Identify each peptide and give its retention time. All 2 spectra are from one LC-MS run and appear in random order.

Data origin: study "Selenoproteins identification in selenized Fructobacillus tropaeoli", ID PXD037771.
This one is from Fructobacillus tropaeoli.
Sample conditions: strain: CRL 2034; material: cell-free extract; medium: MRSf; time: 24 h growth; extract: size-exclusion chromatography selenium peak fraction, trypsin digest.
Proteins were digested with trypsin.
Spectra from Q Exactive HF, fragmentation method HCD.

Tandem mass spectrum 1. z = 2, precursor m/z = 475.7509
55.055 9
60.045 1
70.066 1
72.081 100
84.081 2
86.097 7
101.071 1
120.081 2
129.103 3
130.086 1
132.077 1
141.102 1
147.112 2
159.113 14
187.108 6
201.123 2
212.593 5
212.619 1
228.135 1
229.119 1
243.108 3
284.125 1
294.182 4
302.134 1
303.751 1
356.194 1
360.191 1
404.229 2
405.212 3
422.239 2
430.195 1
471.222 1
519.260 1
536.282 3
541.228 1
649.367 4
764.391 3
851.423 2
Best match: VSDLNQFK (prob. 99%)
Assignments:
60.045 imm. S
72.081 imm. V
84.081 imm. K-NH3
86.097 imm. L/I
101.071 imm. Q
120.081 imm. F
129.103 y1-H2O
130.086 y1-NH3
147.112 y1
159.113 a2
187.108 b2
201.123 internal DL-CO
228.135 internal LN
229.119 internal DL
243.108 internal NQ
284.125 b3-H2O
294.182 y2
302.134 b3
356.194 internal LNQ
404.229 y3-H2O
405.212 y3-NH3
422.239 y3
430.195 internal SDLN
471.222 internal DLNQ
519.260 y4-NH3
536.282 y4
649.367 y5
764.391 y6
851.423 y7
tR = 33.8 min

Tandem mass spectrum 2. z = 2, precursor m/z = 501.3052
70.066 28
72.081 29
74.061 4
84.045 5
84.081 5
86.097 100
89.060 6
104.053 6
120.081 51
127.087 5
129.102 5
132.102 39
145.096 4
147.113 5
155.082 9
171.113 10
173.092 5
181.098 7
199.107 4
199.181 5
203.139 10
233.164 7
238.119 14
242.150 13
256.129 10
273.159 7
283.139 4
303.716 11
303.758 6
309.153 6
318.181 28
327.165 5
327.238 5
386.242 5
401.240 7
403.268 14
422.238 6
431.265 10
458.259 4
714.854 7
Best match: LGFILGPTAL (prob. 99%)
Assignments:
70.066 imm. P
74.061 imm. T
86.097 imm. L/I
120.081 imm. F
127.087 internal GP-CO
132.102 y1
145.096 internal TA-CO
155.082 internal GP
171.113 b2
173.092 internal TA
181.098 internal PT-H2O
199.107 internal PT
203.139 y2
238.119 internal GPT-H2O
256.129 internal GPT
318.181 b3
327.165 internal GPTA
401.240 y4
403.268 a4
431.265 b4
458.259 y5
tR = 76.7 min